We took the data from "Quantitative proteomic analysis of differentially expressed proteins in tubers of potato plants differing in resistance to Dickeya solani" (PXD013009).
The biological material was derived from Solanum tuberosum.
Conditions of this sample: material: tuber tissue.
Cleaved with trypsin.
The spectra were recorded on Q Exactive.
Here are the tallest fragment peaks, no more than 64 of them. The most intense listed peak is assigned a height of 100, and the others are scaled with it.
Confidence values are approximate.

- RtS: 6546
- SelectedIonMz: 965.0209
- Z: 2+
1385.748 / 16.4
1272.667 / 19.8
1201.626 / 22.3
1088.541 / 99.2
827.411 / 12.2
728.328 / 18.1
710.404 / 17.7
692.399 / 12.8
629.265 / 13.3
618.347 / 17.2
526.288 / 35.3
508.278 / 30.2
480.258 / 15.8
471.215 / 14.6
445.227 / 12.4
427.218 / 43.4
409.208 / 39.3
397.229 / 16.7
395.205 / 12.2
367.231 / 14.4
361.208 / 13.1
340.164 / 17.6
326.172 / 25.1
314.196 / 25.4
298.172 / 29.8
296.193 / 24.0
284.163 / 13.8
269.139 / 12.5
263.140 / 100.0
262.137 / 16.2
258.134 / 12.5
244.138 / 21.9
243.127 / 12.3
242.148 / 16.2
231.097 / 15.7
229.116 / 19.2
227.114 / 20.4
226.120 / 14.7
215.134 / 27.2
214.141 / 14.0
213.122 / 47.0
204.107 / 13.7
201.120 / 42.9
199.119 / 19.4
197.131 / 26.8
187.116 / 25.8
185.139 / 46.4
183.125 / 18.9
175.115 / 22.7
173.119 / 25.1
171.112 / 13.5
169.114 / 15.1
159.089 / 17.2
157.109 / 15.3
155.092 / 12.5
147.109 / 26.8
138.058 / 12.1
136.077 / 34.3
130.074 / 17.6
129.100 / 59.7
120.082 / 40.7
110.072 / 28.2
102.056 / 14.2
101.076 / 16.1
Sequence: ETITVLALPNGAMSAVVDK - 0.99
PTMs: none
Theoretical neutral mass: 1928.0289 Da
Precursor mass error: -0.8 ppm
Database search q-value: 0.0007
Ions assigned: y2 = 262.137, y3 = 361.208, y6 = 618.347, y11 = 1088.541, y12 = 1201.626, y13 = 1272.667, y14 = 1385.748, b2 = 231.097, b4 = 445.227, b3-H2O = 326.172, b4-H2O = 427.218, b5-H2O = 526.288, b7-H2O = 710.404, a1 = 102.056, internal PNGA = 340.164